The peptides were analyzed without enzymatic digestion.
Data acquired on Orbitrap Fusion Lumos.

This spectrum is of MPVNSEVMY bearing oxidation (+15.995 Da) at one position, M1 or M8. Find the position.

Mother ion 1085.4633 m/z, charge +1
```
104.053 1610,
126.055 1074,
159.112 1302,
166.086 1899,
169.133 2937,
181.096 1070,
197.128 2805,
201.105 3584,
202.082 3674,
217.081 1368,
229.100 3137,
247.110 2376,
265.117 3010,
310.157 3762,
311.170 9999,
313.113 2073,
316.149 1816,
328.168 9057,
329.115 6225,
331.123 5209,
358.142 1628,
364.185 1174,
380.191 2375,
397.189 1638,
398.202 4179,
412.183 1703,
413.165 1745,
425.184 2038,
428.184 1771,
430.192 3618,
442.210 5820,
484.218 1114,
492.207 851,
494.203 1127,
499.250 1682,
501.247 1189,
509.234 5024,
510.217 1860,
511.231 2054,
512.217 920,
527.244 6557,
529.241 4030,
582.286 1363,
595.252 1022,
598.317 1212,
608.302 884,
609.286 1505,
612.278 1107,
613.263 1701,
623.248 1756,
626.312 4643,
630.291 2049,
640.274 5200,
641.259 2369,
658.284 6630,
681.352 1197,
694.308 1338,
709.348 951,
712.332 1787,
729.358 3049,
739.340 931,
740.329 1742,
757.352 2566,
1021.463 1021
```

The modified residue is M8: MPVNSEVM(+15.99)Y. The site that agrees with b3 at 328.168, y2 at 329.115 and b6 at 658.284 is M8 and not M1.

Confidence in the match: 0.99
Explained peaks: 311.170 internal PVN | 328.168 b3 | 658.284 b6 | 527.244 internal PVNSE | 329.115 y2 | 442.210 b4 | 331.123 internal NSE | 640.274 b6-H2O | 626.312 internal PVNSEV | 398.202 internal PVNS | 529.241 b5 | 430.192 internal VNSE | 201.105 a2 | 229.100 b2 | 729.358 a7 | 265.117 y2-CH4SO | 757.352 b7 | 641.259 b6-NH3 | 313.113 internal NSE-H2O | 511.231 b5-H2O | 630.291 a6 | 425.184 b4-NH3 | 316.149 internal SEV | 428.184 y3 | 740.329 b7-NH3 | 104.053 imm M | 501.247 a5 | 364.185 y3-CH4SO | 1021.463 prec-CH4SO | 739.340 b7-H2O | 512.217 b5-NH3